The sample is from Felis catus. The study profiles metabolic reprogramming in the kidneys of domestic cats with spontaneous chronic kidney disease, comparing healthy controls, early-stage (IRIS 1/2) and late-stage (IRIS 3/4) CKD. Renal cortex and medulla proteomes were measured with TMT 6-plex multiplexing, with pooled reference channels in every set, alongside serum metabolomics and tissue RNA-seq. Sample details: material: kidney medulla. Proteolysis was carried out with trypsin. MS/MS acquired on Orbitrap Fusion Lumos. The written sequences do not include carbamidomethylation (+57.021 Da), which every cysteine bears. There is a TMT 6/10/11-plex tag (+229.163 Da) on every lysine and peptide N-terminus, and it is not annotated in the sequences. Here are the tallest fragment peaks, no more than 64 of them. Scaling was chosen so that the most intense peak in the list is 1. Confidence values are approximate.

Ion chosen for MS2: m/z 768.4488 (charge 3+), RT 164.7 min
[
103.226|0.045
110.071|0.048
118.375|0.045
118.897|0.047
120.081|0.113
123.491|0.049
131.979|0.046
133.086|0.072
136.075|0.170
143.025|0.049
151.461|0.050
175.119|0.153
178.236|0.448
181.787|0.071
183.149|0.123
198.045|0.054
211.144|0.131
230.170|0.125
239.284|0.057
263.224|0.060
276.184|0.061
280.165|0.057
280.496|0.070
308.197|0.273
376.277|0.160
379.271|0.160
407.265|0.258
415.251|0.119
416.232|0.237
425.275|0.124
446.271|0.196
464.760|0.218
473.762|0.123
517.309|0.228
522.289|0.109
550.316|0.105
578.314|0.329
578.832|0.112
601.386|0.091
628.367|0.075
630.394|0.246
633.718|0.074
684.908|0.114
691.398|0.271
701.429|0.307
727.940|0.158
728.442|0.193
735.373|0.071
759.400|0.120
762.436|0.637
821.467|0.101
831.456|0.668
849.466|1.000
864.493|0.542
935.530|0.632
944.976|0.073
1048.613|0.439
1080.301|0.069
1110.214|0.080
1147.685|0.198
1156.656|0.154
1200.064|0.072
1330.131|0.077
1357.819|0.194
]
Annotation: y1 175.119, y4 446.271, y5 517.309, y6 630.394, y7 701.429, y8 864.493, y9 935.530, y10 1048.613, y11 1147.685, y13 1357.819, y14++ 727.940, b2 415.251, b3 578.314, b4 691.398, b5 762.436, b6 849.466, b9 1156.656, b6-H2O 831.456, a3 550.316, a6 821.467, internal PL-CO 183.149, internal PL 211.144, internal PPL 308.197, internal PPLV 407.265, Imm-Y 136.075, intact tag 230.170, y14++ iso1 728.442
Interpretation: ANYLASPPLVIAYAIAGTIR [secure]
Mods: only the fixed ones
Chemical formula: C105[13C]4H176N25[15N]O28
Share of listed intensity explained: 69%
Bond coverage: 15 of 19
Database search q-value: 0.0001
Taxon: Felis catus
Observed mass: 2302.325 Da